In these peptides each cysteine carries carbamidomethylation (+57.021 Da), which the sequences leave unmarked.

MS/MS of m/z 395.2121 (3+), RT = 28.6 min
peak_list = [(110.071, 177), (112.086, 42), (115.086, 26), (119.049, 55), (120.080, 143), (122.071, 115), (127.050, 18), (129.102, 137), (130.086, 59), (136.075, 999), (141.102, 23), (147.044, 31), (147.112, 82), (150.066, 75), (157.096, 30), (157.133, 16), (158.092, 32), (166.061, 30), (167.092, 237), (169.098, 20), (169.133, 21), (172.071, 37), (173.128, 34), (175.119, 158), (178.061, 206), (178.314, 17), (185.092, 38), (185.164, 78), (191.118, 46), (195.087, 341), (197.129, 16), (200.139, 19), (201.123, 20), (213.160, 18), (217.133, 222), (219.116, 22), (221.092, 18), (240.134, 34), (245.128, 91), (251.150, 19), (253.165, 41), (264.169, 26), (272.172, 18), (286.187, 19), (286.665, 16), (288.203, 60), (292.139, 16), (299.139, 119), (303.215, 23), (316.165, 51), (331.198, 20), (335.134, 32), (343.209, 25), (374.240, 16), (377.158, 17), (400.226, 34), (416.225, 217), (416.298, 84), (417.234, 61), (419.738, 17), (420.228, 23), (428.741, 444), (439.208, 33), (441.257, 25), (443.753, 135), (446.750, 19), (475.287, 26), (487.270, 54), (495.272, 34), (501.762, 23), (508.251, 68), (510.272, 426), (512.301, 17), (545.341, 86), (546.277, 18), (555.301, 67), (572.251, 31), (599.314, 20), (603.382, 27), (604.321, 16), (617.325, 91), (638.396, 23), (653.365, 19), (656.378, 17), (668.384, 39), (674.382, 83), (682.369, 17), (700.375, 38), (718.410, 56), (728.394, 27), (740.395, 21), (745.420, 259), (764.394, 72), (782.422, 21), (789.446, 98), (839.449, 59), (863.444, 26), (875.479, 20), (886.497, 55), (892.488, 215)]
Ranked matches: {"GHPFAEELRK": "confident"}
PTMs: none
Formula: C53H82N16O15
Precursor mass error: -0.1 ppm
Share of listed intensity explained: 29%
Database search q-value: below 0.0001
Source protein: Corrinoid adenosyltransferase MMAB (MMAB, A0A6J2BMQ2)
Organism: Zalophus californianus
Precursor neutral mass: 1182.614 Da
Assignments: 110.07 Imm-H; 112.09 Imm-R-NH3; 120.08 Imm-F; 129.10 y1-H2O; 130.09 y1-NH3; 147.11 y1; 167.09 a2; 195.09 b2; 200.14 y3-NH3++; 264.17 y4-H2O++; 286.19 y2-NH3; 292.14 b3; 303.22 y2; 316.17 internal PFA; 416.30 y3; 439.21 b4; 446.75 y7++; 495.27 y8++; 545.34 y4; 656.38 y5-H2O; 674.38 y5; 728.39 y6-NH3; 745.42 y6; 892.49 y7

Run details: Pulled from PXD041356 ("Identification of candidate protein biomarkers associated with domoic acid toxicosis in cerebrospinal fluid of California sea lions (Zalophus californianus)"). This sample is of Zalophus californianus origin. Proteomics of cerebrospinal fluid from stranded California sea lions to find candidate biomarkers of domoic acid toxicosis. Animals were grouped as acute toxicosis (n=8), chronic toxicosis (n=19) or no toxicosis (n=13), with 40 post-mortem CSF samples analysed label-free. Recorded for this sample: material: cerebrospinal fluid; setting: stranded animals in rehabilitation, collected post-mortem. The digestion used trypsin. Instrument: Orbitrap Fusion Lumos.